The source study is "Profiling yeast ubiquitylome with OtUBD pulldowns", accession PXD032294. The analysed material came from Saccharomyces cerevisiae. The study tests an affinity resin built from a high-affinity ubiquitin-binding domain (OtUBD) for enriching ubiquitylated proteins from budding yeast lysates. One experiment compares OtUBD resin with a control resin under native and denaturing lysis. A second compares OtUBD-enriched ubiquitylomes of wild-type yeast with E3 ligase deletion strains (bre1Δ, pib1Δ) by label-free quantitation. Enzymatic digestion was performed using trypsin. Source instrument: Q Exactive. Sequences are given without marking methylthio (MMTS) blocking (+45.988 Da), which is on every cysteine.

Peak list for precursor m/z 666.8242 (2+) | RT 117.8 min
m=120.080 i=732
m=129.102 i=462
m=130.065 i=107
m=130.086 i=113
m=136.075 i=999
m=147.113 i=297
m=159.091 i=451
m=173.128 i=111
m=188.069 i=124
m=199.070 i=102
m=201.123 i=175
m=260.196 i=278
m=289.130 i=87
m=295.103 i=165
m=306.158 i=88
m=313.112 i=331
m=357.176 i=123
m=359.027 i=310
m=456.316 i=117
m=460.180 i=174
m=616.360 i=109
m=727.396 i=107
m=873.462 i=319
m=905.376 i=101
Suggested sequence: [-17.0265]-QSNFEQDLQLK
P(correct): 0.99
Chemical formula: C58H89N15O21 | Calculated mass: 1331.6357 Da | Precursor mass error: -1.4 ppm | Intensity explained: 55% | Cleavages seen: 6 of 10 | Species: Saccharomyces cerevisiae | Order not shown by the fragments: Q1-S2, E5-Q6, D7-Q9
Labelled peaks:
mz,ion
120.080,imm. F
129.102,y1-H2O
313.112,b3
873.462,y7
147.113,y1
260.196,y2
460.180,b4
295.103,b3-H2O
357.176,QDL internal
130.086,y1-NH3
616.360,y5
727.396,y6-NH3
199.070,b2